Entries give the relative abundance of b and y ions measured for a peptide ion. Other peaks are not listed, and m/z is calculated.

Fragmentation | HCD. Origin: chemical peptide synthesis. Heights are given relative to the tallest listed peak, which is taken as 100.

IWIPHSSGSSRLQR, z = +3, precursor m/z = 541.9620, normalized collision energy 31
175.1190 5 y1
300.1707 30 b2
489.2598 5 y9^2+
557.7892 8 y10^2+
606.3156 100 y11^2+
662.8577 26 y12^2+
755.8973 7 y13^2+

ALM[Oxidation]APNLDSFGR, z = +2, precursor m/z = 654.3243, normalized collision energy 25
175.1190 1 y1
185.1284 8 b2
232.1404 3 y2
332.1638 42 b3
379.2088 2 y3
403.2010 22 b4
453.2274 14 y8^2+
466.2408 7 y4
488.7460 3 y9^2+
500.2537 1 b5
562.2637 30 y10^2+
581.2678 7 y5
614.2966 1 b6
618.8057 5 y11^2+
694.3519 3 y6
727.3807 2 b7
808.3948 4 y7
842.4077 1 b8
905.4476 100 y8
929.4397 1 b9
976.4847 45 y9
1076.5081 1 b10
1123.5200 11 y10
1133.5295 1 b11
1236.6041 1 y11

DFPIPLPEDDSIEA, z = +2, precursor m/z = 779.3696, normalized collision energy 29
219.0975 27 y2
263.1026 30 b2
332.1816 3 y3
360.1554 100 b3
473.2395 32 b4
570.2922 11 b5
683.3763 24 b6
875.3629 62 y8
988.4470 2 y9
1085.4998 41 y10
1139.5255 3 b10
1226.5576 22 b11
1339.6416 11 b12

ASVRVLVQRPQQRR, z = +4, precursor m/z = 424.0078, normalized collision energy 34
159.0764 18 b2
175.1190 100 y1
207.6266 2 b4^2+
257.1608 4 b5^2+
313.7029 2 b6^2+
356.5442 3 y8^3+
414.2459 9 b4
484.7785 12 y7^2+
506.9707 39 b13^3+
512.3182 18 y12^3+
513.3143 22 b5
534.3127 20 y8^2+
541.3289 69 y13^3+
590.8547 14 y9^2+
626.3984 11 b6
640.3889 10 y10^2+
681.9019 3 b12^2+

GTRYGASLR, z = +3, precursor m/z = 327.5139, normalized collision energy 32
158.0924 20 b3^2+
159.0764 6 b2
175.1190 100 y1
288.2030 31 y2
315.1775 25 b3
375.2350 82 y3
403.7114 3 b8^2+
411.7327 22 y7^2+
446.2722 20 y4
462.2565 12 y8^2+
478.2408 12 b4
503.2936 22 y5
535.2623 22 b5
606.2994 4 b6
666.3569 10 y6

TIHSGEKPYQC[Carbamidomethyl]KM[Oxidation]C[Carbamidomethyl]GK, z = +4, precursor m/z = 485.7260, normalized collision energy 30
147.1128 2 y1
204.1343 2 y2
215.1390 9 b2
256.1038 1 y4^2+
352.1979 7 b3
364.1541 2 y8^3+
364.1649 2 y3
396.5050 11 y9^3+
482.2176 1 y11^3+
501.2247 2 y12^3+
511.2003 2 y4
530.2354 13 y13^3+
545.7275 4 y8^2+
575.9217 100 y14^3+
594.2540 32 y9^2+
613.6164 6 y15^3+
625.2940 7 b6
751.3334 3 y12^2+
753.3890 2 b7
794.8495 5 y13^2+
799.3259 3 y6

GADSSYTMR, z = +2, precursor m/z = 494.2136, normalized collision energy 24
129.0659 59 b2
175.1190 5 y1
244.0928 40 b3
306.1594 10 y2
331.1248 16 b4
407.2071 30 y3
570.2704 66 y4
657.3025 65 y5
744.3345 67 y6
859.3615 100 y7

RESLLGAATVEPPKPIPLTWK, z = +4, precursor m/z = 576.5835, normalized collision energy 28
147.1128 5 y1
286.1510 2 b2
300.1792 9 b5^2+
322.6920 5 y5^2+
328.6899 16 b6^2+
333.1921 7 y2
364.2085 21 b7^2+
373.1830 7 b3
399.7271 9 b8^2+
427.7604 5 y7^2+
434.2398 5 y3
450.2509 9 b9^2+
468.9465 2 y12^3+
486.2671 100 b4
502.6291 4 y13^3+
540.3342 3 y9^2+
547.3239 2 y4
588.8606 92 y10^2+
599.3511 45 b5
606.6890 2 y17^3+
644.3766 49 y5
644.3837 49 y18^3+
653.3819 26 y11^2+
656.3726 67 b6
702.9161 36 y12^2+
716.4086 2 y20^3+
727.4097 55 b7
753.4399 93 y13^2+
788.9585 67 y14^2+
798.4468 19 b8
824.4771 10 y15^2+
852.9878 52 y16^2+
854.5134 20 y7
899.4945 5 b9
1079.6611 3 y9
1176.7140 11 y10

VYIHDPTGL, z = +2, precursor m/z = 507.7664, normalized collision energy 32
132.1019 100 y1
189.1234 86 y2
263.1390 30 b2
290.1711 7 y3
314.6581 6 b5^2+
387.2238 27 y4
502.2508 18 y5
513.2820 20 b4
628.3090 96 b5
639.3097 22 y6
725.3617 8 b6
752.3937 36 y7
826.4094 18 b7
883.4308 30 b8
915.4570 22 y8

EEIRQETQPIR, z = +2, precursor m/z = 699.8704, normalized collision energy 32
175.1190 44 y1
259.0925 11 b2
372.1765 2 b3
385.2558 18 y3
507.7462 3 b8^2+
513.3143 4 y4
514.2858 3 y8^2+
528.2776 7 b4
570.8278 100 y9^2+
614.3621 18 y5
635.3491 17 y10^2+
656.3362 2 b5
743.4046 8 y6
785.3788 7 b6
871.4632 16 y7
886.4265 5 b7
1014.4850 25 b8
1224.6219 13 b10